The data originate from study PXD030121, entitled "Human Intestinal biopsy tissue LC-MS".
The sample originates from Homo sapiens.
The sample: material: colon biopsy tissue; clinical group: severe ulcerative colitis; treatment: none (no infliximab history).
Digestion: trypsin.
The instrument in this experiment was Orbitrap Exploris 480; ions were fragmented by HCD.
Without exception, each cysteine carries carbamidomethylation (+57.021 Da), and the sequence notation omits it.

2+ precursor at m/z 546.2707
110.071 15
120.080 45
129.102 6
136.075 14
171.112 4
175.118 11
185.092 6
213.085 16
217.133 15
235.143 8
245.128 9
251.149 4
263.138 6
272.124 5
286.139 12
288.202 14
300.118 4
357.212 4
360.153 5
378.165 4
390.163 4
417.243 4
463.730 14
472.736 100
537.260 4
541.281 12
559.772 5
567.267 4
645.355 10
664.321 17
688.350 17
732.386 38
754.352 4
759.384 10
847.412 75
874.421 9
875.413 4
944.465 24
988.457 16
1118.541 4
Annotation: 472.736 -> y(8)++, 847.412 -> y(7)+, 120.080 -> Imm-F, 732.386 -> y(6)+, 944.465 -> y(8)+, 213.085 -> internal PD, 217.133 -> a(2)+, 463.730 -> y(8)-H2O++, 288.202 -> y(2)+, 175.118 -> y(1)+, 645.355 -> y(5)+, 245.128 -> b(2)+, 185.092 -> internal PD-CO, 360.153 -> b(3)+, 300.118 -> internal PDS, 417.243 -> y(3)+, 537.260 -> precursor-H2O++
Potential peptides:
* FPDSVEELR (0.99)
Modifications: none
Elemental formula: C48H74N12O17
Mass error: -2.4 ppm
Intensity explained: 68%
From protein: Mitochondrial import receptor subunit TOM34 (TOMM34, Q15785)
Protein positions: 5-13
Protein's organism: Homo sapiens
Residues whose order the peaks leave open: V5-E6
Probable co-eluting peptide: LGDVYVNDAFGTAHR (3+, m/z 545.60): 171.112 -> b(2)+, 286.139 -> b(3)+, 541.281 -> y(5)+, 688.350 -> y(6)+, 759.384 -> y(7)+, 988.457 -> y(9)+